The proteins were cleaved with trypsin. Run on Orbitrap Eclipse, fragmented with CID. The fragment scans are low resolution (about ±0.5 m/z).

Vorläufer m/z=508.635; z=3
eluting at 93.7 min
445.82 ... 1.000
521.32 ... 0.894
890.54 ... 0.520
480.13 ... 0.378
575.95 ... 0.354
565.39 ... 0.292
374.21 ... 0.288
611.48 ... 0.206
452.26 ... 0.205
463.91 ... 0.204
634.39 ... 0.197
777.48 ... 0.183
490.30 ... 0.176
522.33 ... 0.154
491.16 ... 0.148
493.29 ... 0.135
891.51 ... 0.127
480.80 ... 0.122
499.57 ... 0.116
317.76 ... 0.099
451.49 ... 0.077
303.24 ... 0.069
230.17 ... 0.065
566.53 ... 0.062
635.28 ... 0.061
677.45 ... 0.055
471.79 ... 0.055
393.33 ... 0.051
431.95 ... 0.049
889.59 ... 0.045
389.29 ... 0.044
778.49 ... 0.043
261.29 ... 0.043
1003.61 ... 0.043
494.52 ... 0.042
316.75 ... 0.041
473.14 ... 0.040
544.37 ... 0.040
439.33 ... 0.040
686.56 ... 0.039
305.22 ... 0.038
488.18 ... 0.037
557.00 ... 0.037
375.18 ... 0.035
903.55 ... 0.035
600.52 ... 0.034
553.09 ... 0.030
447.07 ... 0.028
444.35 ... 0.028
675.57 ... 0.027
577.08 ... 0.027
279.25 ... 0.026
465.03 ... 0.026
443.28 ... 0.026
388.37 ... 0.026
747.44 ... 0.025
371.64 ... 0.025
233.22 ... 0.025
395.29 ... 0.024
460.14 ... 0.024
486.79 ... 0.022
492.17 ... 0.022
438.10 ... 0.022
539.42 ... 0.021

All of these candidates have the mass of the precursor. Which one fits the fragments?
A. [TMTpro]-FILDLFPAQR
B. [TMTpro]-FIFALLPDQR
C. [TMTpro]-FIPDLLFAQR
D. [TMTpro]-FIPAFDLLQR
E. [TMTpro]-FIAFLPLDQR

C - [TMTpro]-FIPDLLFAQR. The b and y ion matches total 5 for A, 5 for B, 14 for C, 5 for D and 6 for E.

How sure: 99%
Peak labels: 303.24 -> y2, 374.21 -> y3, 521.32 -> y4, 634.39 -> y5, 317.76 -> y5++, 747.44 -> y6, 431.95 -> y7++, 480.13 -> y8++, 452.26 -> b1, 565.39 -> b2, 777.48 -> b4, 890.54 -> b5, 445.82 -> b5++, 1003.61 -> b6, 575.95 -> b7++, 611.48 -> b8++, 493.29 -> b6-H2O++, 375.18 -> y3 13C, 522.33 -> y4 13C, 566.53 -> b2 13C, 635.28 -> y5 13C, 778.49 -> b4 13C, 891.51 -> b5 13C